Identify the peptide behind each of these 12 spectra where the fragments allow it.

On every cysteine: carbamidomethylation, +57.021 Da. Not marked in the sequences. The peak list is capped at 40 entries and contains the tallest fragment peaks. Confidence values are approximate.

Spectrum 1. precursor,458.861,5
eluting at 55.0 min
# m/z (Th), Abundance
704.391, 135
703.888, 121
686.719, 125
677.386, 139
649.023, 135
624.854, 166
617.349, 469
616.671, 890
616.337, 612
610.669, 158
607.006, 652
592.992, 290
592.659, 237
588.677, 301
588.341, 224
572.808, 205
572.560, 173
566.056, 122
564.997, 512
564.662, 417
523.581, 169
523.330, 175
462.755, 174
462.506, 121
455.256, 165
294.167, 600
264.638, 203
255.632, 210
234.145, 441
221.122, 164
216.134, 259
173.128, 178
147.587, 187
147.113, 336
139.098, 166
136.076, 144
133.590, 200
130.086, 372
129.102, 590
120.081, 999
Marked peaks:
y1: 147.113
y2: 234.145
y15^3: 564.662
y16^3: 588.341
y17^3: 617.349
b2: 294.167
b2^2: 147.587
b3^2: 221.122
b4^2: 264.638
b15^3: 592.659
b16^3: 616.337
y1-H2O: 129.102
y1-NH3: 130.086
y2-H2O: 216.134
b4-H2O^2: 255.632
prec-H2O^5: 455.256
F immonium: 120.081
y15^3 13C: 564.997
y16^3 13C: 588.677
b15^3 13C: 592.992
b16^3 13C: 616.671
Top hit: RHFSAPSHIRRVLMSAPLSK, probability 0.90
Formula: C101H168N34O25S | Calculated monoisotopic mass: 2289.2641 Da | Cleavages seen: 8 of 19

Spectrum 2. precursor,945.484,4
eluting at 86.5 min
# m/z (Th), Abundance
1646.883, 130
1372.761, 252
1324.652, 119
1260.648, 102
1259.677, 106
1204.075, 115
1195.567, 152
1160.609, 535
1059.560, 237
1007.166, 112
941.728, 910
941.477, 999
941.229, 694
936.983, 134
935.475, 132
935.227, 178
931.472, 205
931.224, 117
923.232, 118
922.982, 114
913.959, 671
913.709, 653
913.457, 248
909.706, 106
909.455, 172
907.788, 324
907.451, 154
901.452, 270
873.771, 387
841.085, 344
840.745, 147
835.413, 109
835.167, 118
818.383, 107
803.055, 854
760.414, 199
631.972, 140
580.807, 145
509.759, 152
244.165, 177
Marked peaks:
y6: 760.414
y9: 1059.560
y10: 1160.609
y10^2: 580.807
y11: 1259.677
y12: 1372.761
y23^2: 1324.652
b8^2: 509.759
b15^3: 631.972
b20^2: 1204.075
b20^3: 803.055
b21^3: 840.745
b22^3: 873.771
b23^3: 907.451
b26^3: 1007.166
b20-NH3^2: 1195.567
prec-NH3^4: 941.229
b21^3 13C: 841.085
b23^3 13C: 907.788
prec-NH3^4 13C: 941.477
prec-NH3^4 13C2: 941.728
Top hit: RHRNMSVHLSPCFRDVELGDIVTIGECRPLSK, probability 0.90
Formula: C160H264N52O48S3 | Calculated monoisotopic mass: 3777.8978 Da | Cleavages seen: 8 of 31

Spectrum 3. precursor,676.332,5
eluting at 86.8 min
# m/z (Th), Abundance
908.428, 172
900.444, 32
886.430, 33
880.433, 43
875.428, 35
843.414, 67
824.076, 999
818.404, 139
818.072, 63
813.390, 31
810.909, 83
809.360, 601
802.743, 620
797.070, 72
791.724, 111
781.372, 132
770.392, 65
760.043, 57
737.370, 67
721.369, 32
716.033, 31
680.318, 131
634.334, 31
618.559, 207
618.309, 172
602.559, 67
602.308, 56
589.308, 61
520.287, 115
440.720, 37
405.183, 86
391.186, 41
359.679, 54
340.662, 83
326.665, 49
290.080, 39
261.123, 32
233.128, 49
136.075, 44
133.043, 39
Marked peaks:
y5: 634.334
y6: 721.369
y18^3: 737.370
y19^3: 791.724
y20^3: 824.076
b4: 520.287
b5: 680.318
b5^2: 340.662
b6: 809.360
b6^2: 405.183
b7: 908.428
b20^3: 843.414
b21^3: 886.430
a7: 880.433
internal-PY-CO: 233.128
internal-PY: 261.123
internal-CE: 290.080
C(cam) immonium: 133.043
Y immonium: 136.075
Top hit: SRIYCEVPYIEQAYRRLSQDESSM(ox)RPK, probability 0.90
Formula: C144H229N43O47S2 | Calculated monoisotopic mass: 3376.6292 Da | Cleavages seen: 9 of 26

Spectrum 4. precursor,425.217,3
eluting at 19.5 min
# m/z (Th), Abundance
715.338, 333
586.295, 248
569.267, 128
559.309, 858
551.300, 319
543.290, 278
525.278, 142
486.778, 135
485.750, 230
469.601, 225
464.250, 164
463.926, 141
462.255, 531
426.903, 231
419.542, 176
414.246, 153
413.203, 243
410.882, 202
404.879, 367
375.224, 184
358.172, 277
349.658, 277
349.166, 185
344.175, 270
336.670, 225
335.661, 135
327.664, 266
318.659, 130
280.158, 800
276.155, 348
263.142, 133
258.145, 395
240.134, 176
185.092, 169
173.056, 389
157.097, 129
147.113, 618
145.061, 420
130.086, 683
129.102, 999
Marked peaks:
y1: 147.113
y2: 276.155
y3: 375.224
y4: 462.255
y5: 559.309
y5^2: 280.158
b6: 715.338
b6^2: 358.172
y1-H2O: 129.102
y1-NH3: 130.086
y2-H2O: 258.145
b6-H2O^2: 349.166
b6-NH3^2: 349.658
prec-NH3^3: 419.542
internal-PS-CO: 157.097
internal-PS: 185.092
internal-PSVE: 413.203
Top hit: PMRLGCPSVEK, probability 0.90
Formula: C53H92N16O16S2 | Calculated monoisotopic mass: 1272.6319 Da | Cleavages seen: 5 of 10

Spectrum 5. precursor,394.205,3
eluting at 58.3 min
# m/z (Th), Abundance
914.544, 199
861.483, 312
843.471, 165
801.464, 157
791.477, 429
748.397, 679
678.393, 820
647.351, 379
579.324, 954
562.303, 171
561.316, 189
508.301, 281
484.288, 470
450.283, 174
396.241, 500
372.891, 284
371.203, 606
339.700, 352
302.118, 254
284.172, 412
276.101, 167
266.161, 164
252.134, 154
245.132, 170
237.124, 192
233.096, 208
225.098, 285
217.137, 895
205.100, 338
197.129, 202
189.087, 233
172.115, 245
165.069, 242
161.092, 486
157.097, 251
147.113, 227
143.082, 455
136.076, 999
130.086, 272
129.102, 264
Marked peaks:
y1: 147.113
y2: 284.172
y3: 371.203
y4: 484.288
y5: 647.351
y6: 748.397
y7: 861.483
b2: 189.087
y1-H2O: 129.102
y1-NH3: 130.086
y2-H2O: 266.161
y7-H2O: 843.471
b3-H2O: 302.118
a2: 161.092
Y immonium: 136.076
Top hit: STMLTYLSHK, probability 0.99
Formula: C52H85N13O16S | Calculated monoisotopic mass: 1179.5958 Da | Cleavages seen: 8 of 9

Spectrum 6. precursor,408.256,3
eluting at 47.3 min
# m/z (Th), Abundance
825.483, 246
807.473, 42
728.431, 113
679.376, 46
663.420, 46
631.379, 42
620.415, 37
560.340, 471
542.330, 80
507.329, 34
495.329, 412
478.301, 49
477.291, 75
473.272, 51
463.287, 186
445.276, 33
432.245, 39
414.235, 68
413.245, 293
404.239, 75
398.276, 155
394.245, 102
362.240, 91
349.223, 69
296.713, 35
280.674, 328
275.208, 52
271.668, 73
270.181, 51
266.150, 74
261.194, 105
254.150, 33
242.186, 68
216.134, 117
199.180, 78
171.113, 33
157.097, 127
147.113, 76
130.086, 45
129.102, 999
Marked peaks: nothing assigned
Top hit: no peptide assigned

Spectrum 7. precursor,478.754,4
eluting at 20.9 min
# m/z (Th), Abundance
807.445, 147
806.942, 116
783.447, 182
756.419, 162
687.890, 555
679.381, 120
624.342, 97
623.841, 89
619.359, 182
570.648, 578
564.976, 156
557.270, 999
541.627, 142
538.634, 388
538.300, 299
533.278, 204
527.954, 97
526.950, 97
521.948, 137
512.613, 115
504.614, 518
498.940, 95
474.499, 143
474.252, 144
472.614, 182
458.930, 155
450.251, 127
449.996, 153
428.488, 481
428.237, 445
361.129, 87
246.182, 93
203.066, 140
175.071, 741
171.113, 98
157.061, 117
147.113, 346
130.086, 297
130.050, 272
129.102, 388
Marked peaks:
y1: 147.113
y7: 783.447
y11^2: 619.359
y12^2: 687.890
y12^3: 458.930
y13^2: 756.419
y13^3: 504.614
y14^2: 806.942
y14^3: 538.300
y15^3: 570.648
y15^4: 428.237
y16^4: 449.996
b2: 203.066
y1-H2O: 129.102
y1-NH3: 130.086
y12-NH3^2: 679.381
a2: 175.071
prec-H2O^4: 474.252
prec-NH3^4: 474.499
y15^4 13C: 428.488
y16^4 13C: 450.251
y14^3 13C: 538.634
y14^2 13C: 807.445
Top hit: DSPTHHARNLPNRTPAK, probability 0.98
Formula: C80H130N30O25 | Calculated monoisotopic mass: 1910.9823 Da | Cleavages seen: 8 of 16

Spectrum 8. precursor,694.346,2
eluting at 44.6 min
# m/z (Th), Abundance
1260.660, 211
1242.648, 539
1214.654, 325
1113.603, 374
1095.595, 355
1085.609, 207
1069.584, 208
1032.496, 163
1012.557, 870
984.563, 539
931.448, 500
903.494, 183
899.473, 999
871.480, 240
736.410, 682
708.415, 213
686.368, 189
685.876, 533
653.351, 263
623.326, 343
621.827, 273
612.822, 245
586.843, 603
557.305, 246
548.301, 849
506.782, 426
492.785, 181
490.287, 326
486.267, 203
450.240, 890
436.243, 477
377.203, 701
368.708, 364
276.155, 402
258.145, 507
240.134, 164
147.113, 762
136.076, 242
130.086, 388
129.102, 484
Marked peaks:
y8: 931.448
y9: 1032.496
Top hit: GLGQTPNDERSTL, probability 0.60

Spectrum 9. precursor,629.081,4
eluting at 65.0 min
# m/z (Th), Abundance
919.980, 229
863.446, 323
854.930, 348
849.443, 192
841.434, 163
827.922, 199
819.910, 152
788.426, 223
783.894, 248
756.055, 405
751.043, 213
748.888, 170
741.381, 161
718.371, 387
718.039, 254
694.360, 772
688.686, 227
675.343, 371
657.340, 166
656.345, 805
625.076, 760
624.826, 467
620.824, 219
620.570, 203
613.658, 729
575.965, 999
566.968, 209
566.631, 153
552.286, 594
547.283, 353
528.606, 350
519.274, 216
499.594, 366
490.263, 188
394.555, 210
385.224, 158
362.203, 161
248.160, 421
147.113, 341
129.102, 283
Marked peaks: nothing assigned
Top hit: no reliable match

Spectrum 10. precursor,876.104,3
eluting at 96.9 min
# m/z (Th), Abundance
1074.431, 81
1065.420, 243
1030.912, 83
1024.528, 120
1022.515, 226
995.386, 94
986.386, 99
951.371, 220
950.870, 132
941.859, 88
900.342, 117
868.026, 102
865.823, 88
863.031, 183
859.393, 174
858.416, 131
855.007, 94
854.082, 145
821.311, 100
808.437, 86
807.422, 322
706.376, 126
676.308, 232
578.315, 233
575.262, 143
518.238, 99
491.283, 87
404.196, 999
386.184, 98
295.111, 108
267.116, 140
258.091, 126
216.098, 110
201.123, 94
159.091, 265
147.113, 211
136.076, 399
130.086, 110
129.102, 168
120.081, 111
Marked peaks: nothing assigned
Top hit: no reliable match

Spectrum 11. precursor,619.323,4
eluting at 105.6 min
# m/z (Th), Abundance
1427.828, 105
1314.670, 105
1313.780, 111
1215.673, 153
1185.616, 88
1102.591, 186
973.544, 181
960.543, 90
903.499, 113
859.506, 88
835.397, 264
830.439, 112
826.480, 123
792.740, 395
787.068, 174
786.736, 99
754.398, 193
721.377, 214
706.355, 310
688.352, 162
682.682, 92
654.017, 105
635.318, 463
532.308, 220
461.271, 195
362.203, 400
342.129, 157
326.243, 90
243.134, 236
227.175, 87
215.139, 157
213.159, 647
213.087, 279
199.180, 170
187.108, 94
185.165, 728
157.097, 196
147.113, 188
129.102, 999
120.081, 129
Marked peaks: nothing assigned
Top hit: no confident match

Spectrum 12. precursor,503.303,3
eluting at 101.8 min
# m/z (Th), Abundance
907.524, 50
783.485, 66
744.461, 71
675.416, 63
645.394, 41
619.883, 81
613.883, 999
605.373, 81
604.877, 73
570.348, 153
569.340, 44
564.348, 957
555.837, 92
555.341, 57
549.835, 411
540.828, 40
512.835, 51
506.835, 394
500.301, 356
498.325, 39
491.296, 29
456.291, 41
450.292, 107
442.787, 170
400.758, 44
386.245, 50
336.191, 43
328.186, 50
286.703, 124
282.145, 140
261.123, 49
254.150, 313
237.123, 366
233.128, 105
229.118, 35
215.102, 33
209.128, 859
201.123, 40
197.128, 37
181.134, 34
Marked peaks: nothing assigned
Top hit: unidentified

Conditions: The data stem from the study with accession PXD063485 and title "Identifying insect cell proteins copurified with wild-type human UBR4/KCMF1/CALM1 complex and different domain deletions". Sample from Trichoplusia ni. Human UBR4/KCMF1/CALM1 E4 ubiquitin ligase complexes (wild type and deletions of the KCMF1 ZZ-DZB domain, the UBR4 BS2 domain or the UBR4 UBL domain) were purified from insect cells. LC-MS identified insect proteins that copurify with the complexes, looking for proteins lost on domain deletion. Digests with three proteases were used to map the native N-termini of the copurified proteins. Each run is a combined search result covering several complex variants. Conditions of this sample: strain: High Five cells; material: purified recombinant human UBR4/KCMF1/CALM1 complex with copurified insect proteins; extract: HisTrap affinity and size-exclusion purification. Proteins were subjected to digestion with trypsin. MS2 spectra: HCD, acquired on Orbitrap Exploris 480.